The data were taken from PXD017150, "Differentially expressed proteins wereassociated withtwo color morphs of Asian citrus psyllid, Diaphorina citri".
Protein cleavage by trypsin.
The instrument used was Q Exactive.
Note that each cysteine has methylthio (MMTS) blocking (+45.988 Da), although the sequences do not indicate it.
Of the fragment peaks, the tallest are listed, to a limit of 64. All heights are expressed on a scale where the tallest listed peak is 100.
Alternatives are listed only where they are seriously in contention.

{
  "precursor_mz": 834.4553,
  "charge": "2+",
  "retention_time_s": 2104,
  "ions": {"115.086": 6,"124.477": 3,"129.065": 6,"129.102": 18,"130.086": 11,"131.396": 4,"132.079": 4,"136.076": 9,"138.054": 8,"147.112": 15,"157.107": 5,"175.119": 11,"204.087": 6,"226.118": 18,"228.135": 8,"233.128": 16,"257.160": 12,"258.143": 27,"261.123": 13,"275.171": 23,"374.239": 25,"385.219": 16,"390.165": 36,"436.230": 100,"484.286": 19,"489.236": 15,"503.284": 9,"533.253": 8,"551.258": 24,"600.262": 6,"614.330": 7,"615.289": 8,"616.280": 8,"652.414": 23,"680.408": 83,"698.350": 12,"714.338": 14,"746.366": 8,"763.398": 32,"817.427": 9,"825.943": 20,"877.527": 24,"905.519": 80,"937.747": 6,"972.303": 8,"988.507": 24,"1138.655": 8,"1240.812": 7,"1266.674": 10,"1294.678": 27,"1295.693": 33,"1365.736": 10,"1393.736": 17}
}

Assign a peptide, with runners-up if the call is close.
RVEVPVPQPYEVQK, 90%

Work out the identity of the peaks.
129.10  y1-H2O
130.09  y1-NH3
136.08  Y immonium
147.11  y1
226.12  int PQ
228.14  int VQ
233.13  int PY-CO
257.16  y2-H2O
258.14  y2-NH3
261.12  int PY
275.17  y2
374.24  y3
385.22  b3
390.17  int PYE
484.29  b4
489.24  int PYEV
503.28  y4
652.41  a6
680.41  b6
746.37  y6-NH3
763.40  y6
825.94  parent-NH3²⁺
877.53  a8
905.52  b8
988.51  y8
1266.67  y11-NH3
1294.68  b11
1393.74  b12

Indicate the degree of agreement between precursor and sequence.
The error is -4.9 ppm, given a calculated m/z of 834.4594.

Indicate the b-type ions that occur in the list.
b3, b4, b6, b8, b11 and b12.

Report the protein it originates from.
Titin-like (LOC103505019, A0A1S4E664), residues 425 to 438.